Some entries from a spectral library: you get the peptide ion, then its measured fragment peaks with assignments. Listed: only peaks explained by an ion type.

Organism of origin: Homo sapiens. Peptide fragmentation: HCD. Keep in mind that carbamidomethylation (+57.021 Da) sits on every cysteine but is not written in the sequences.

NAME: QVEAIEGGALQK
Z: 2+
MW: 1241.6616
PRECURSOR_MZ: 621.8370
             Mass RelativeIntensity        assignment
-----------------------------------------------------
          702.378               999              y(7)
          129.102               901          y(1)-H2O
          340.150               896          b(3)-NH3
          573.335               820              y(6)
          200.139               724              a(2)
          410.203               672          b(4)-H2O
          211.108               613          b(2)-NH3
          201.087               566       EA internal
          147.113               522              y(1)
         1015.541               522             y(10)
          210.123               509          b(2)-H2O
          411.186               502          b(4)-NH3
          815.463               464              y(8)
          130.086               423          y(1)-NH3
          613.340               417 precursor-H2O²⁺ isotope
          258.144               414          y(2)-NH3
          684.367               397          y(7)-H2O
          886.500               343              y(9)
          612.833               342   precursor-H2O²⁺
          837.408               324          b(9)-H2O
          339.165               318          b(3)-H2O
          228.134               309              b(2)
Confidence: confident, 99%

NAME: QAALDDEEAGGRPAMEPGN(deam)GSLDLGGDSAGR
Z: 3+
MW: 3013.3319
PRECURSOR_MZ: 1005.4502
             Mass RelativeIntensity        assignment
-----------------------------------------------------
          732.363               999              y(8)
          390.210               755              y(4)
         1104.529               653             y(12)
          271.140               580              b(3)
          200.103               579              b(2)
         1373.627               484             y(15)
          172.108               474              a(2)
          619.278               458              y(7)
          182.092               410          b(2)-H2O
          155.081               391       PG internal
          847.389               345              y(9)
         1071.996               297           y(23)²⁺
          253.130               282          b(3)-H2O
         1036.483               243           y(22)²⁺
         1316.073               237           y(27)²⁺
          999.449               233   precursor-H2O³⁺
          687.318               229           y(15)²⁺
          254.112               217          b(3)-NH3
         1201.029               215           y(25)²⁺
          481.241               214          b(5)-H2O
         1408.132               184           y(29)²⁺
         1258.550               182           y(26)²⁺
          596.267               176          b(6)-H2O
         1136.518               171           y(24)²⁺
          183.076               170          b(2)-NH3
          960.471               154             y(10)
          367.196               153          b(4)-NH3
         1372.600               149           y(28)²⁺
          812.348               132       b(16)-H2O²⁺
          366.213               120          b(4)-H2O
          562.256               118              y(6)
          300.155               116      ALD internal
          344.145               112      LDD internal
          270.109               105 PGN(deam) internal
Confidence: confident, 99%